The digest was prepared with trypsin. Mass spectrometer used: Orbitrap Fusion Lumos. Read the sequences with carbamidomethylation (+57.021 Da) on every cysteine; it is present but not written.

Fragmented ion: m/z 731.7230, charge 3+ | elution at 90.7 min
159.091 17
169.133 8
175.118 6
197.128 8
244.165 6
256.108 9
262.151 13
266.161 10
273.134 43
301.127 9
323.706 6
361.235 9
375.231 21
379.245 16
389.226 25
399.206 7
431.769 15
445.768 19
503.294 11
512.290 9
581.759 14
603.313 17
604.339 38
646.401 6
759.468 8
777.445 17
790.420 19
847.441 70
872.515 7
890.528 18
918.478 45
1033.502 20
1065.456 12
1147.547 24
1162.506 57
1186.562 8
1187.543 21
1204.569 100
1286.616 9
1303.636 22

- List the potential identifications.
  1) HKIPVMALVGNDAGWTQISR (high, 98%)

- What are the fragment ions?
  y11 = 1204.569 | y7 = 847.441 | y8 = 918.478 | y5 = 604.339 | b7 2+ = 389.226 | y10 = 1147.547 | y12 = 1303.636 | y3 = 375.231 | y11-NH3 = 1187.543 | y9 = 1033.502 | b8 2+ = 445.768 | y6 = 790.420 | b8 = 890.528 | Imm-W = 159.091 | b7 = 777.445 | b3 = 379.245 | y2 = 262.151 | y4 = 503.294 | b2 = 266.161 | b3-H2O = 361.235 | y12-NH3 = 1286.616 | internal-PVMAL = 512.290 | internal-PV = 197.128 | internal-PV-CO = 169.133 | y11-H2O = 1186.562 | b8-H2O = 872.515 | internal-PVMA = 399.206 | y1 = 175.118